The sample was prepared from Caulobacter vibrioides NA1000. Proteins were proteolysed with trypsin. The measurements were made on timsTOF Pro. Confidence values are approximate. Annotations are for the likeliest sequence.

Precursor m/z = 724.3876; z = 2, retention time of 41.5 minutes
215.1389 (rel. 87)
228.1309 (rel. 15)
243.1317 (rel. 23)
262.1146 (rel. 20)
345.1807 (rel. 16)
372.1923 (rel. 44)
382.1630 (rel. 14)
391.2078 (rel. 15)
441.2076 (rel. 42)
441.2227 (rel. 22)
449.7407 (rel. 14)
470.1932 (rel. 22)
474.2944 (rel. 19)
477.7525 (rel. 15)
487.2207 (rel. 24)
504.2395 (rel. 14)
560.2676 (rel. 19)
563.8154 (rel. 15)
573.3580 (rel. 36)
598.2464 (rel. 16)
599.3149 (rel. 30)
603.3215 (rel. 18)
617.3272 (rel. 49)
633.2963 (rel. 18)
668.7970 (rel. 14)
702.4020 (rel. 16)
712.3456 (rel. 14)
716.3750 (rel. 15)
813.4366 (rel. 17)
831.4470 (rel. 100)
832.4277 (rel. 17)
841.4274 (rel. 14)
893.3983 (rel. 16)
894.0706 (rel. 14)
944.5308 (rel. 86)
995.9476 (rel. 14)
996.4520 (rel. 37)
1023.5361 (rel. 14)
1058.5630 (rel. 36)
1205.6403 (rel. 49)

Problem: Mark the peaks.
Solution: y4 474.2944 | y5 +V 573.3580 | y6 +Q[+0.9840] 702.4020 | y7 +E 831.4470 | y8 +L 944.5308 | y9 +N 1058.5630 | y10 +F 1205.6403 | y10^2 603.3215 | b2 +EI 243.1317 | b4 +FN 504.2395 | b5 +L 617.3272 | y7-H2O 813.4366 | b3-H2O 372.1923 | b4-NH3 487.2207 | b5-H2O 599.3149 | a2 215.1389

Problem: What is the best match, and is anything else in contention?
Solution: {"EIFNLEQ[+0.9840]VEVVK": 0.99}

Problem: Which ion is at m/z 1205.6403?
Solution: m/z: 1205.6403 | Ion: y10 | Description: the last 10 residues (FNLEQVEVVK), charge 1+

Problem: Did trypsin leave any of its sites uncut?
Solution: The peptide contains none.

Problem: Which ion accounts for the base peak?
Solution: Peak at m/z 831.4470, assigned y7: the last 7 residues (EQVEVVK), charge 1+.

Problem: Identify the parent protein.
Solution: TonB-dependent receptor (CCNA_00028, A0A0H3C5S7), residues 150 to 161.